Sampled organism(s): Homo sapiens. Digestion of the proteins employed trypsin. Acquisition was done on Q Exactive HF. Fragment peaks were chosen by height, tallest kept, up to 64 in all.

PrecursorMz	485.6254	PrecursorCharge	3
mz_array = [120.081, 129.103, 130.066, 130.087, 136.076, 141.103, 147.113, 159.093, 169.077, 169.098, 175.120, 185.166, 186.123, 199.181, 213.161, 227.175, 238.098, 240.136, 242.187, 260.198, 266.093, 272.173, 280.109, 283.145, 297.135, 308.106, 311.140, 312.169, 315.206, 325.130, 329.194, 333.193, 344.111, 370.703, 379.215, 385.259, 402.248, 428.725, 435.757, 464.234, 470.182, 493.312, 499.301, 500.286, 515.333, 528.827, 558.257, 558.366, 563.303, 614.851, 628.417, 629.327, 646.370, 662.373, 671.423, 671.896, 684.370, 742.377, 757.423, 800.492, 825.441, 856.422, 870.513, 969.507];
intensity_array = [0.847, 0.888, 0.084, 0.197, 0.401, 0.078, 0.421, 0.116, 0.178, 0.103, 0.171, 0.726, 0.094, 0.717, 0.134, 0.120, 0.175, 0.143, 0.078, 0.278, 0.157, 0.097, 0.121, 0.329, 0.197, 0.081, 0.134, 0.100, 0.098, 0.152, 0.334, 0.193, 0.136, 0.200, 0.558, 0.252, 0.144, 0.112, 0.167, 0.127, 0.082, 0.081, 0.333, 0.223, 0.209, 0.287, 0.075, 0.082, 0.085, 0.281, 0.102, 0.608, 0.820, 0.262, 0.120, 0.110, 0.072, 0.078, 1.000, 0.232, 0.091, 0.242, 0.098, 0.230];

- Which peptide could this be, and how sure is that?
  LLGDAK[Carbamidomethyl]ELANILK (fairly confident)

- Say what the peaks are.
  y1-H2O 129.103, b12-NH3^2 646.370, a2 199.181, y1 147.113, y9^2 528.827, y11^2 614.851, y2 260.198, y7 800.492, y1-NH3 130.087, b2 227.175, y5 558.366, y8^2 493.312, y2-H2O 242.187

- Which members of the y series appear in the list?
  y1, y2, y5, y7, y8, y9 and y11.

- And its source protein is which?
  Transforming growth factor-beta-induced protein ig-h3 (TGFBI, Q15582), residues 558 to 570.

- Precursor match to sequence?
  Expected m/z 485.6241; deviation +2.7 ppm.